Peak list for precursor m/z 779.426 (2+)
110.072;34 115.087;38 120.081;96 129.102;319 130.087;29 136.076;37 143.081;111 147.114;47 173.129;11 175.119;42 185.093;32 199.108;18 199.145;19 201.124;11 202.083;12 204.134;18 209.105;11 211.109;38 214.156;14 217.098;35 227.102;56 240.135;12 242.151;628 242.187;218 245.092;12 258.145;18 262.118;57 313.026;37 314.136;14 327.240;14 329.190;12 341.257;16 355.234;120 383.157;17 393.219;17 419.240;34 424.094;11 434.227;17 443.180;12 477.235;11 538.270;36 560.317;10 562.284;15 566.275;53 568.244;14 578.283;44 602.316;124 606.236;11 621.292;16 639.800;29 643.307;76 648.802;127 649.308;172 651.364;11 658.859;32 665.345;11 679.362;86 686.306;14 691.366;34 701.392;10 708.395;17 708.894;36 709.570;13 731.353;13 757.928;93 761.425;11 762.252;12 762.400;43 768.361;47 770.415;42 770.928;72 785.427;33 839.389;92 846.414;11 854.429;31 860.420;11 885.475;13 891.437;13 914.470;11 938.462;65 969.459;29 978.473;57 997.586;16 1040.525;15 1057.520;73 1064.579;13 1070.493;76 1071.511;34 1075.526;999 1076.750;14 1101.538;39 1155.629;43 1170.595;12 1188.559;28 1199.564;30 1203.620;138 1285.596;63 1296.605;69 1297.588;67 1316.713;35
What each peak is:
115.09  a1
129.10  y1-H2O
130.09  y1-NH3
143.08  b1
147.11  y1
173.13  internal IS-CO
185.09  internal PS
201.12  internal IS
214.16  a2
242.15  b2
242.19  internal LK
258.15  y2-H2O
314.14  internal PSE
327.24  a3
341.26  internal VLK
355.23  b3
434.23  y4
538.27  y10 2+
562.28  y5
602.32  y11 2+
649.31  y6
658.86  y12 2+
708.40  y13 2+
762.40  y7
770.42  precursor-H2O 2+
770.93  precursor-NH3 2+
891.44  y8
978.47  y9
1057.52  y10-H2O
1075.53  y10
1203.62  y11
1316.71  y12
Putative IDs:
* [Carbamyl]-VVLKPSEISQGTEK, near certain
PTMs: carbamylation on the N-terminus
Chemical formula: C67H116N18O24
Taxon: Homo sapiens
Neutral mass: 1556.837 Da
Order not shown by the fragments: G11-E13

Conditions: The sample derives from Homo sapiens. The data were collected using HCD fragmentation.